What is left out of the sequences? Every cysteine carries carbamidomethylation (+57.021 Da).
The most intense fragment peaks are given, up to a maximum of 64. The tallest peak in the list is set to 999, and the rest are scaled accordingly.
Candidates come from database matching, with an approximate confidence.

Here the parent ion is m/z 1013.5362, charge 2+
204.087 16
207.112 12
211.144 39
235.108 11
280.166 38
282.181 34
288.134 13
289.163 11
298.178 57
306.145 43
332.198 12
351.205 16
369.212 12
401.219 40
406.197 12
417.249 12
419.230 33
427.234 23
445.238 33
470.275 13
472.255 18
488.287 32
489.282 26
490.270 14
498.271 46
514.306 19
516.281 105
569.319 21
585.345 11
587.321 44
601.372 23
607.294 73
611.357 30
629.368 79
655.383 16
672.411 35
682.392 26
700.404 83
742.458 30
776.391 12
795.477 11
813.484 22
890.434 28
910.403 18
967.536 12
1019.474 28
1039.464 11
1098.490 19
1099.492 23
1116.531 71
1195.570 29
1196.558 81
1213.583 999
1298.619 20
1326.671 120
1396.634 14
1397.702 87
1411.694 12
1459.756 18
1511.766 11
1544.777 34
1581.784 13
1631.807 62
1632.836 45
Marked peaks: {"207.11": "internal SF-28", "211.14": "internal PI", "235.11": "internal SF", "280.17": "internal PIS-18", "282.18": "b3", "288.13": "internal SFA-18", "289.16": "y2", "298.18": "internal PIS", "306.15": "internal SFA", "332.20": "internal FAL", "369.21": "internal APIS", "419.23": "internal ISFA", "472.26": "y4-17", "489.28": "y4", "516.28": "internal PISFA", "601.37": "a6", "607.29": "y11^2+", "611.36": "b6-18", "629.37": "b6", "672.41": "a7", "682.39": "b7-18", "700.40": "b7", "776.39": "y7", "795.48": "b8-18", "813.48": "b8", "890.43": "y8", "1019.47": "y9", "1099.49": "y10-17", "1116.53": "y10", "1195.57": "y11-18", "1196.56": "y11-17", "1213.58": "y11", "1326.67": "y12", "1397.70": "y13", "1544.78": "y14", "1631.81": "y15"}
First choice: IAPISFALPPENSAETVNR, very strong, 99%
Elemental formula: C90H144N24O29
Calculated mass: 2025.0531 Da
Precursor error: +2.3 ppm
Matched intensity: 80%
Organism: Galleria mellonella
Precursor neutral mass: 2025.058 Da

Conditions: The sample under study is from Galleria mellonella. Conditions of this sample: material: saliva; time: larva; medium: beeswax. Proteolysis: trypsin. Spectra were acquired on Q Exactive HF.